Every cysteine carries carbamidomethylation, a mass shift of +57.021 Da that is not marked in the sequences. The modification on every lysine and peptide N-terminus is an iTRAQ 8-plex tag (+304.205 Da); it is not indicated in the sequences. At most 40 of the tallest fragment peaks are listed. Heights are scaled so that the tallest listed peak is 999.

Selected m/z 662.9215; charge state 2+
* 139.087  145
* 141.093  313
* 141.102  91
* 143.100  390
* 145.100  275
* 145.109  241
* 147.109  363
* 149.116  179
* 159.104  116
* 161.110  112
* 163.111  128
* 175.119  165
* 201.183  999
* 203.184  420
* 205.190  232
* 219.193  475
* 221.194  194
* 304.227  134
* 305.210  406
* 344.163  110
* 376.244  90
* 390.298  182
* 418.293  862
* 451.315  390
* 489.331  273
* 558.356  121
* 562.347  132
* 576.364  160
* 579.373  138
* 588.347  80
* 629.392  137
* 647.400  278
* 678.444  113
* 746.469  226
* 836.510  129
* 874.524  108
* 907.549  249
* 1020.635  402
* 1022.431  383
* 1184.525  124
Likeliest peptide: IASAVQK, 98%
Modified residues: only the fixed ones
Elemental formula: C45[13C]14H105N15[15N]2O16
Calculated mass: 1323.8336 Da
Residues the ladder does not order: none
Peak assignments: y1 = 451.315, y2 = 579.373, y3 = 678.444, y5 = 836.510, y6 = 907.549, b1 = 418.293, b2 = 489.331, b3 = 576.364, b4 = 647.400, b5 = 746.469, b6 = 874.524, y2-NH3 = 562.347, b3-H2O = 558.356, b4-H2O = 629.392, a1 = 390.298, whole tag = 305.210

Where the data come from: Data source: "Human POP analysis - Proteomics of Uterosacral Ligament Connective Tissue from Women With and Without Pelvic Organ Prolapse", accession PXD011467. The biological material was derived from Homo sapiens. Experimental condition: material: uterosacral ligament connective tissue. The peptides result from digestion with trypsin. Note that the instrument was Q Exactive.